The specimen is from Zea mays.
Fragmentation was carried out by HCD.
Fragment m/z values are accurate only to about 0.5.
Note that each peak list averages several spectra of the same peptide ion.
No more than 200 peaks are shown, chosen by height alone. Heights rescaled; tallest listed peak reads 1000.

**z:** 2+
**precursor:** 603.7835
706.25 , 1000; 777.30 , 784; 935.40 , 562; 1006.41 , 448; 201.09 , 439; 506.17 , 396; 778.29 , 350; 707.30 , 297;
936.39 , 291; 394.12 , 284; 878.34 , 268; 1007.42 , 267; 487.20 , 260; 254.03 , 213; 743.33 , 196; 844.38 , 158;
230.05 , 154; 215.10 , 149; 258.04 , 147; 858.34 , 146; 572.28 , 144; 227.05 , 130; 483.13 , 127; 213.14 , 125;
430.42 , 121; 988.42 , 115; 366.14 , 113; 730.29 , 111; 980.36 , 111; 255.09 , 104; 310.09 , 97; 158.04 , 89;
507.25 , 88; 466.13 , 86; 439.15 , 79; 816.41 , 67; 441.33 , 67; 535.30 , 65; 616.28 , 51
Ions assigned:
| m/z | ion |
|---|---|
| 506.17 | y4 |
| 706.25 | y6 |
| 777.30 | y7 |
| 878.34 | y8 |
| 935.40 | y9 |
| 1006.41 | y10 |
| 201.09 | b2 |
| 158.04 | y1-NH3 |
| 988.42 | y10-H2O |
| 254.03 | b3-H2O |
| 483.13 | b6-H2O |
| 507.25 | y4 isotope |
| 707.30 | y6 isotope |
| 778.29 | y7 isotope |
| 936.39 | y9 isotope |
| 1007.42 | y10 isotope |
ID: EAAGTASLSDER
Confidence: high, 99%
Modified residues: none | Theoretical neutral mass: 1205.5524 Da